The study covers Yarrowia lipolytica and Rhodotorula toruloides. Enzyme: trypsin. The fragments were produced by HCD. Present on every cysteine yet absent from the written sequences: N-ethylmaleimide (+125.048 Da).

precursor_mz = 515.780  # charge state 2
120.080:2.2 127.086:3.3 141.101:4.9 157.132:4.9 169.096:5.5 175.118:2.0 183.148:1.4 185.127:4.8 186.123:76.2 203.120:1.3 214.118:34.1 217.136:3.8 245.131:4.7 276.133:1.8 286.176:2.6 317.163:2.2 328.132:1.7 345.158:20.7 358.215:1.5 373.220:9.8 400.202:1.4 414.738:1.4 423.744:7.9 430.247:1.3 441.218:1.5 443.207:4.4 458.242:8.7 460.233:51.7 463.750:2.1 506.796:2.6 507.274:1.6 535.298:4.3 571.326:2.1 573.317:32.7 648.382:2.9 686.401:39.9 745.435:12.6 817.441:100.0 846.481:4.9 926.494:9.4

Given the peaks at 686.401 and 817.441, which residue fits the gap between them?
Gap 131.040: methionine (M), residue mass 131.040.

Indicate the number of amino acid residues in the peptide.
Length: 9 residues.

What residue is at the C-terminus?
Arginine, R.

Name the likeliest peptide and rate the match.
1. NVMLLPMGR	99%

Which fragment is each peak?
175.118 = y1; 186.123 = a2; 214.118 = b2; 217.136 = ML-CO internal; 245.131 = ML internal; 317.163 = a3; 328.132 = b3-NH3; 345.158 = b3; 358.215 = MLL internal; 430.247 = a4; 441.218 = b4-NH3; 443.207 = y4-NH3; 458.242 = b4; 460.233 = y4; 571.326 = b5; 573.317 = y5; 686.401 = y6; 817.441 = y7